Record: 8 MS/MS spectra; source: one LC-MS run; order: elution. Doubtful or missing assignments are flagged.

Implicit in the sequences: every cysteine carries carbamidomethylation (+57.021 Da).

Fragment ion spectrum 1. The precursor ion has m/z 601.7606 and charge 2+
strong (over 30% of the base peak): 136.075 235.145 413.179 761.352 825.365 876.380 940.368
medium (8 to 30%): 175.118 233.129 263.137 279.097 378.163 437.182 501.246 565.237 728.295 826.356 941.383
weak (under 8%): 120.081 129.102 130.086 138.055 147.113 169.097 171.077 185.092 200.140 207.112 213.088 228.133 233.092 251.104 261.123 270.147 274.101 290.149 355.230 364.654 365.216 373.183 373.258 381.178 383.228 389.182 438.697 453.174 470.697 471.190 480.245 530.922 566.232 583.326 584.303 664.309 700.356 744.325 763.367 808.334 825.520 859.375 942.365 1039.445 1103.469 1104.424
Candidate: VYDPYQM(ox)DR
Confidence: 0.99
Other candidates: none
Peak annotations:
mz,ion
136.075,imm(Y)
175.118,y1
185.092,int. DP-CO
213.088,int. DP
233.129,int. PY-CO
235.145,a2
251.104,int. YD-CO
261.123,int. PY
263.137,b2
279.097,int. YD
290.149,y2
364.654,y5 2+
373.183,y3-CH4SO
378.163,b3
381.178,y6-CH4SO 2+
389.182,int. PYQ
413.179,y6 2+
437.182,y3
438.697,y7-CH4SO 2+
470.697,y7 2+
565.237,y4
728.295,y5
761.352,y6-CH4SO
808.334,y6-NH3
825.365,y6
876.380,y7-CH4SO
940.368,y7
1039.445,y8-CH4SO

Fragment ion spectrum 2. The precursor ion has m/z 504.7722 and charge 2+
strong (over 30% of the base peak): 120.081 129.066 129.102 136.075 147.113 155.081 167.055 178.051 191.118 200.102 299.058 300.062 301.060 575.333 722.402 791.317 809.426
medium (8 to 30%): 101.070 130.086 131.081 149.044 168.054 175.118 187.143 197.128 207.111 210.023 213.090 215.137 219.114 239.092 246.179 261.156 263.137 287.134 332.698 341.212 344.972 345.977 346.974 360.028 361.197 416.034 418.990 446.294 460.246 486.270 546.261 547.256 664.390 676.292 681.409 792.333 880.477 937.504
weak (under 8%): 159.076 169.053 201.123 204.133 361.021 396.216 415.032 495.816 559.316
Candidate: AGASFETVVK
Confidence: 0.99
Other candidates: none
Peak annotations:
mz,ion
101.070,a2
120.081,imm(F)
129.066,b2
129.102,y1-H2O
130.086,y1-NH3
147.113,y1
200.102,b3
246.179,y2
287.134,b4
396.216,y7-H2O 2+
446.294,y4
460.246,y9-H2O 2+
575.333,y5
722.402,y6
809.426,y7
880.477,y8
937.504,y9

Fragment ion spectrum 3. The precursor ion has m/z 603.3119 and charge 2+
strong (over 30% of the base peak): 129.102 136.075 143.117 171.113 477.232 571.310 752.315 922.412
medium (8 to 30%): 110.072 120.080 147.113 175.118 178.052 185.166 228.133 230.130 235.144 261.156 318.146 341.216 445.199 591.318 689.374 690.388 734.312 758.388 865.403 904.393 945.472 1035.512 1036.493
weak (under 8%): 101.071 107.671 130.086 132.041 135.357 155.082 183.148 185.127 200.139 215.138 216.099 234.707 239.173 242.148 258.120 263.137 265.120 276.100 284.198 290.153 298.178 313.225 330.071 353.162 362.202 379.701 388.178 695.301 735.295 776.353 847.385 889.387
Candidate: AVIGLGW(diox)DTNK
Confidence: 0.90
Other candidates: none
Peak annotations:
mz,ion
129.102,y1-H2O
130.086,y1-NH3
143.117,a2
147.113,y1
171.113,b2
216.099,int. TN
228.133,int. GLG
261.156,y2
276.100,int. GW(diox)
284.198,b3
313.225,a4
341.216,b4
362.202,y3
477.232,y4
695.301,y5
734.312,y6-H2O
735.295,y6-NH3
752.315,y6
847.385,y7-H2O
865.403,y7
922.412,y8
945.472,b9
1035.512,y9

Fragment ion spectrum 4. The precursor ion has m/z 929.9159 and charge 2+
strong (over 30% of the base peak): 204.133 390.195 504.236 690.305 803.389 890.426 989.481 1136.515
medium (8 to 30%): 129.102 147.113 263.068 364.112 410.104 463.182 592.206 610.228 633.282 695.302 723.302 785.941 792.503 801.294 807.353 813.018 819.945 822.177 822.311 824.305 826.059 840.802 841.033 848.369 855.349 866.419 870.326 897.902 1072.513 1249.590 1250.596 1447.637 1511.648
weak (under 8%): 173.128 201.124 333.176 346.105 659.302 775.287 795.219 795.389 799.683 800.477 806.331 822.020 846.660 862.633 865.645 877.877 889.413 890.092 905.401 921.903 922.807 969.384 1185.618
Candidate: VTMDM(diox)IM(ox)VSLGENGEGK
Confidence: 0.75
Other candidates: VTM(diox)DMIM(ox)VSLGENGEGK (0.15)
Too few site-determining ions to place the modification firmly.
Peak annotations for the leading candidate:
mz,ion
129.102,y1-H2O
147.113,y1
173.128,a2
201.124,b2
204.133,y2
333.176,y3
390.195,y4
410.104,int. MDM(diox)
504.236,y5
592.206,b5-H2O
610.228,b5
633.282,y6
690.305,y7
723.302,b6
803.389,y8
870.326,b7
890.426,y9
989.481,y10
1136.515,y11
1249.590,y12

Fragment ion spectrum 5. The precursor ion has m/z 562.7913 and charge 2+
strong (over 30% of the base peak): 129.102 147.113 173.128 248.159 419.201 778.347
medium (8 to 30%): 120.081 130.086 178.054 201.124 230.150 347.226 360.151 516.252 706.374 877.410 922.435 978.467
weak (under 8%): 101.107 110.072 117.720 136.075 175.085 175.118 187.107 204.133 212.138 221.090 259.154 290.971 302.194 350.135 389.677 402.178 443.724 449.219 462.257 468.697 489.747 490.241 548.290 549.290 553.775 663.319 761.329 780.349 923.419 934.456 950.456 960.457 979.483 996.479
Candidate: RFDPFDVTK
Confidence: 0.99
Other candidates: none
Peak annotations:
mz,ion
101.107,imm(K)
120.081,imm(F)
129.102,y1-H2O
130.086,y1-NH3
147.113,y1
173.128,int. VT-CO
201.124,int. VT
230.150,y2-H2O
248.159,y2
347.226,y3
360.151,int. FDP
389.677,b6 2+
402.178,b3-NH3
419.201,b3
462.257,y4
516.252,b4
553.775,precursor-H2O 2+
663.319,b5
706.374,y6
761.329,b6-NH3
778.347,b6
877.410,b7
950.456,y8-H2O
960.457,b8-H2O
978.467,b8

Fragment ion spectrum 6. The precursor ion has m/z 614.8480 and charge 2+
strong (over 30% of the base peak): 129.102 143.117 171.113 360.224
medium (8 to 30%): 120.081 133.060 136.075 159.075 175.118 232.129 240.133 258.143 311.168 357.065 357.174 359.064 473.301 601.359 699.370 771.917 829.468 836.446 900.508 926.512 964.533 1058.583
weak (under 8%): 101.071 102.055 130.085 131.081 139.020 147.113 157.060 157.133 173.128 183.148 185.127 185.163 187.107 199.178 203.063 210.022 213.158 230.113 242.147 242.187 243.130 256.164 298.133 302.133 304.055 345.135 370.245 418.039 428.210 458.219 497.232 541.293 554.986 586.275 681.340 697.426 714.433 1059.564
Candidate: AVSAADLQLKVN
Confidence: 0.50
Other candidates: AVSAADIQLKVN (0.50)
Leucine and isoleucine cannot be told apart here.
Peak annotations for the leading candidate:
mz,ion
101.071,imm(Q)
131.081,int. SA-CO
133.060,y1
143.117,a2
159.075,int. SA
171.113,b2
187.107,int. VS
230.113,int. SAA
232.129,y2
240.133,b3-H2O
242.147,int. LQ
242.187,int. LK
258.143,b3
311.168,b4-H2O
357.174,int. DLQ
360.224,y3
370.245,int. QLK
428.210,int. ADLQ
473.301,y4
497.232,b6-H2O
601.359,y5
697.426,y6-NH3
714.433,y6
829.468,y7
900.508,y8
1058.583,y10

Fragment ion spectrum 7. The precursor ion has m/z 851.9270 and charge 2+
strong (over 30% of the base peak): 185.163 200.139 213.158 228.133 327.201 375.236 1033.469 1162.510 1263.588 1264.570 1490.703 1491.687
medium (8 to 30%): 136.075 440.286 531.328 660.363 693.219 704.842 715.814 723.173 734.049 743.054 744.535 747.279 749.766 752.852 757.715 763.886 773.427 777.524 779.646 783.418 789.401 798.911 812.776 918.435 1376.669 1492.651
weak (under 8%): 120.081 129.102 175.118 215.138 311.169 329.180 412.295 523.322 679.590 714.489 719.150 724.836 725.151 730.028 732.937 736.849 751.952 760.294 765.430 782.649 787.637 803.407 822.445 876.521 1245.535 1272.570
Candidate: VINLTEDEEEGVRIS
Confidence: 0.99
Other candidates: none
Peak annotations:
mz,ion
185.163,a2
200.139,int. IN-CO
213.158,b2
215.138,int. LT
228.133,int. IN
311.169,int. NLT-H2O
327.201,b3
329.180,int. NLT
375.236,y3
440.286,b4
523.322,b5-H2O
531.328,y5
660.363,y6
736.849,y13-H2O 2+
789.401,y7
918.435,y8
1033.469,y9
1162.510,y10
1245.535,y11-H2O
1263.588,y11
1376.669,y12
1490.703,y13

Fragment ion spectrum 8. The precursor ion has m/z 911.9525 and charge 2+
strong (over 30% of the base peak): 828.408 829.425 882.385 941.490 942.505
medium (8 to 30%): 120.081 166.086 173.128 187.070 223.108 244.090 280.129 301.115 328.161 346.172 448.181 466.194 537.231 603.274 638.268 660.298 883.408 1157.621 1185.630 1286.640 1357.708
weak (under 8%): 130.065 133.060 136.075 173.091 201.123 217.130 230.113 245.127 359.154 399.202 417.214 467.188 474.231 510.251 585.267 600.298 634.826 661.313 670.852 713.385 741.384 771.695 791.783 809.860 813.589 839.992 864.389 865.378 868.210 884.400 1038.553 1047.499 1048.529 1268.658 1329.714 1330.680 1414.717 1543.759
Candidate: TVENRLN(deam)IPFTAGEGGF
Confidence: 0.95
Other candidates: none
Peak annotations:
mz,ion
120.081,imm(F)
166.086,y1
173.091,int. TA
173.128,a2
187.070,int. GE
201.123,b2
223.108,y2
230.113,int. TAG
245.127,int. PF
280.129,y3
301.115,int. GEGG
359.154,int. TAGE
417.214,int. PFTA
448.181,y5-H2O
466.194,y5
474.231,int. PFTAG
537.231,y6
603.274,int. PFTAGE
634.826,b11-H2O 2+
638.268,y7
670.852,b12-NH3 2+
713.385,b6
828.408,b7
829.425,b16 2+
864.389,y9-H2O
882.385,y9
941.490,b8
1038.553,b9
1185.630,b10
1268.658,b11-H2O
1329.714,a12
1357.708,b12
1414.717,b13
1543.759,b14

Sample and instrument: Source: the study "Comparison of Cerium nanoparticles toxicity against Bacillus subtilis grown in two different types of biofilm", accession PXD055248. Material from Bacillus subtilis was analysed. Sample details: strain: NCIB3610. Digestion was done with trypsin. Mass spectrometer used: Q Exactive.